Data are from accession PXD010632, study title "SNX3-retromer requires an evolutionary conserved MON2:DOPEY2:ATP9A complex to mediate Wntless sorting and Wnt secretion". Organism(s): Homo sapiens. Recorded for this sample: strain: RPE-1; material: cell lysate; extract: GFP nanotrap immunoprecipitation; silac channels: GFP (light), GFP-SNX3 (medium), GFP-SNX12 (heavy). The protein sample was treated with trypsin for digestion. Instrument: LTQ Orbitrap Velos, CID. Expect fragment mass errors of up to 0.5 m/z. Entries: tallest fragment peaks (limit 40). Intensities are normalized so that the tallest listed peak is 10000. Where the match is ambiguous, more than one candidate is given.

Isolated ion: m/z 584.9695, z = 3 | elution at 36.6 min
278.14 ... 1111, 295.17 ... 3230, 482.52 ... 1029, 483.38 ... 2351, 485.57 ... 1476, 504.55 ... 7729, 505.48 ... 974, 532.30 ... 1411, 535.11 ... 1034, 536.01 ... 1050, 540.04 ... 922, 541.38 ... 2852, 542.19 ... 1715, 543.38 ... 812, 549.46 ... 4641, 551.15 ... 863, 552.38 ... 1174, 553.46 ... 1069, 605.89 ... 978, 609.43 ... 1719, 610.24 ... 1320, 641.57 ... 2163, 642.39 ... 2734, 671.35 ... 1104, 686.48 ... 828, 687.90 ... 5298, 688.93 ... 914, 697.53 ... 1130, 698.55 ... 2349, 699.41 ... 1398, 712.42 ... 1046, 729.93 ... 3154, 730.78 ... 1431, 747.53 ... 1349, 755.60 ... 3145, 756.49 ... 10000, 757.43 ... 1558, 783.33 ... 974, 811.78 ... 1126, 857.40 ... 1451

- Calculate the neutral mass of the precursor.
  Result 1751.887 Da; calc: (m/z − 1.00728) × 3.

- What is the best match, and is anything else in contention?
  LQHFQELGEEK(+4.03)DNR(+6.02), probability 0.99

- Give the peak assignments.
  [(295.17, "y2+"), (671.35, "y5+"), (857.40, "y7+"), (687.90, "y11++"), (756.49, "y12++"), (504.55, "y12+++"), (783.33, "b6+"), (729.93, "b12++"), (278.14, "y2-NH3+")]

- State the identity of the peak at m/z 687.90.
  m/z 687.90, ion y11++, the last 11 residues (FQELGEEKDNR), charge 2+.

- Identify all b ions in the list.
  b6 and b12.

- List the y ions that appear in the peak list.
  y2, y5, y7, y11 and y12.